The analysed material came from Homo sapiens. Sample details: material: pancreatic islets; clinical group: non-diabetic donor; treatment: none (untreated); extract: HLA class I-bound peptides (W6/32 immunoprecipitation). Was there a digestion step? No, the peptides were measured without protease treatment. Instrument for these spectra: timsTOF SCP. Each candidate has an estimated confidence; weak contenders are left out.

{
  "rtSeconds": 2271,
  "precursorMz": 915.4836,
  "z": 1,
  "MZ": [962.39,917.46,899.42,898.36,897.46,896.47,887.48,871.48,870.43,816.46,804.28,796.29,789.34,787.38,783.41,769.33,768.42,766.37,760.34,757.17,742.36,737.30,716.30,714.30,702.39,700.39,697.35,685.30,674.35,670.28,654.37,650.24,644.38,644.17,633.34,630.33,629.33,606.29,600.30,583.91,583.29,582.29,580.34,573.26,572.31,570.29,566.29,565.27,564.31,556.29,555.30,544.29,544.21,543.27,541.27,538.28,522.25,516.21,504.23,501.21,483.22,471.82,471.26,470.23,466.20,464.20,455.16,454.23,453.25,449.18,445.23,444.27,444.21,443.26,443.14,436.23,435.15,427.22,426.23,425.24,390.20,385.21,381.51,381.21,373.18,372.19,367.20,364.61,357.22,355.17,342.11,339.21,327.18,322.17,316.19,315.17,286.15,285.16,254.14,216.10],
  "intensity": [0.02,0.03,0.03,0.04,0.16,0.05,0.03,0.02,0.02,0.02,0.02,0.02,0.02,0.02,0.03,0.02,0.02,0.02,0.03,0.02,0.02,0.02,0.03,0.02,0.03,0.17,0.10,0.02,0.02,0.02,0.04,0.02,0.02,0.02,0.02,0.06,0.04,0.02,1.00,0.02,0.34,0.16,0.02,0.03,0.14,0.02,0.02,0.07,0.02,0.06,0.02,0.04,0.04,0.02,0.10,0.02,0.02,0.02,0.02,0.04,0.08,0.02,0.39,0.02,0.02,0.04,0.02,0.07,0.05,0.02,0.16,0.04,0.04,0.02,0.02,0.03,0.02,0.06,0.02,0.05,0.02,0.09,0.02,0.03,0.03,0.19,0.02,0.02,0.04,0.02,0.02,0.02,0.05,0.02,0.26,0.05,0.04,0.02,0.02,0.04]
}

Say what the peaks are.
mz,ion
216.10,b2
285.16,internal-QVG
286.15,internal-GVE
315.17,b3
316.19,y3
355.17,b4-NH3
372.19,b4
385.21,internal-VGVE
427.22,y4-H2O
443.26,a5
445.23,y4
453.25,b5-H2O
454.23,b5-NH3
471.26,b5
544.29,y5
572.31,a6
582.29,b6-H2O
583.29,b6-NH3
600.30,b6
697.35,b7
700.39,y7
766.37,b8-H2O
897.46,precursor-H2O

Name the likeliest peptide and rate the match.
SQVGVEPSI (confidence 0.99)

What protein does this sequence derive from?
Acetyl-CoA acetyltransferase, cytosolic (ACAT2, Q9BWD1), residues 284 to 292.

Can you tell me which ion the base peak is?
Peak m/z 600.30 -> b6: the first 6 residues (SQVGVE), charge 1+.

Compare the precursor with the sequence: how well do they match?
Calculation gives m/z 915.4782, hence an error of +5.9 ppm.

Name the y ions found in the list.
y3, y4, y5 and y7.